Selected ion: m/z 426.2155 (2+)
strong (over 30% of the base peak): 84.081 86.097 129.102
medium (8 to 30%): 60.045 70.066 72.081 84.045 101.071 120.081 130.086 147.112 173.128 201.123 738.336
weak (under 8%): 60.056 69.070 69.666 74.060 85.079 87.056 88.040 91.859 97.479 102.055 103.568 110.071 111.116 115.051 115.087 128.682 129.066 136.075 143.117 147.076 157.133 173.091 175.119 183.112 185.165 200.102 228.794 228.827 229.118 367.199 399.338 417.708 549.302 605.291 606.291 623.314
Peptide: LDQQGYK - 0.85
Mods: none | Elemental formula: C37H58N10O13 | Error: -2.4 ppm | Backbone bonds with an ion: 4 of 6 | Protein match: ADP-ribose pyrophosphatase (YSA1, Q01976) | Location: 204-210 | Organism: Saccharomyces cerevisiae
What each peak is:
| m/z | ion |
|---|---|
| 84.045 | immonium Q-NH3 |
| 84.081 | immonium K-NH3 |
| 86.097 | immonium L/I |
| 88.040 | immonium D |
| 101.071 | immonium Q |
| 129.102 | y1-H2O |
| 130.086 | y1-NH3 |
| 136.075 | immonium Y |
| 147.112 | y1 |
| 201.123 | a2 |
| 229.118 | b2 |
| 367.199 | y3 |
| 417.708 | parent-NH3^2 |
| 606.291 | y5-NH3 |
| 623.314 | y5 |
| 738.336 | y6 |

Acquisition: The sample under study is from Saccharomyces cerevisiae. Experimental condition: strain: S288c (ATCC 204508); material: tryptic digest of whole cells with spiked-in protein digests; spike-in mixture: sample 1. The peptides come from proteins digested with trypsin. MS2 spectra: HCD, acquired on Q Exactive.